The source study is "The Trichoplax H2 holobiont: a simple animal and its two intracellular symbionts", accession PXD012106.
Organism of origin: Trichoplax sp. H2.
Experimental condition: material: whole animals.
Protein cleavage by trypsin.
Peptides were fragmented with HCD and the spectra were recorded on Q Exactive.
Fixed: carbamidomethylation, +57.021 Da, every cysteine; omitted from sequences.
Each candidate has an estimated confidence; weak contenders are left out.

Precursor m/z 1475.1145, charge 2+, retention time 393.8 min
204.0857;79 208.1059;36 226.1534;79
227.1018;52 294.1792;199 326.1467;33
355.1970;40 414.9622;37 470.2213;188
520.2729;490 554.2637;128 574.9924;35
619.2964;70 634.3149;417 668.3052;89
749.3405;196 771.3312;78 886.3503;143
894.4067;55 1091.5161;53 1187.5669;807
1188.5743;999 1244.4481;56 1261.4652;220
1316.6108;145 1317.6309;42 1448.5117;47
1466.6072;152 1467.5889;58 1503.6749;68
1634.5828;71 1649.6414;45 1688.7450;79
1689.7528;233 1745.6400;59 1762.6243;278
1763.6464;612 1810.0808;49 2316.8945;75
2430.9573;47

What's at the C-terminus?
K, lysine.

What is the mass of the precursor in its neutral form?
The value is 2948.214 Da, the product of (m/z − 1.00728) and 2.

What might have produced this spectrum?
KPEDWDDEMDGEWEPPMIDNPEFK, probability 0.99

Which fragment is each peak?
226.1534 b2 | 227.1018 PE internal | 294.1792 y2 | 355.1970 b3 | 470.2213 b4 | 520.2729 y4 | 554.2637 PPMID internal | 634.3149 y5 | 668.3052 PPMIDN internal | 749.3405 y6 | 771.3312 b6 | 886.3503 b7 | 1187.5669 y10 | 1188.5743 y10 13C | 1261.4652 b10 | 1316.6108 y11 | 1688.7450 y14

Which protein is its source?
Calreticulin (TRIADDRAFT_63359, B3S3X6, Trichoplax adhaerens), residues 249 to 272.

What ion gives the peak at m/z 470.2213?
The peak at m/z 470.2213 belongs to b4, i.e. the first 4 residues (KPED), charge 1+.

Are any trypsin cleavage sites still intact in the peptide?
No.

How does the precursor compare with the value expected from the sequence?
The deviation from the calculated m/z of 1475.1151 is -0.4 ppm.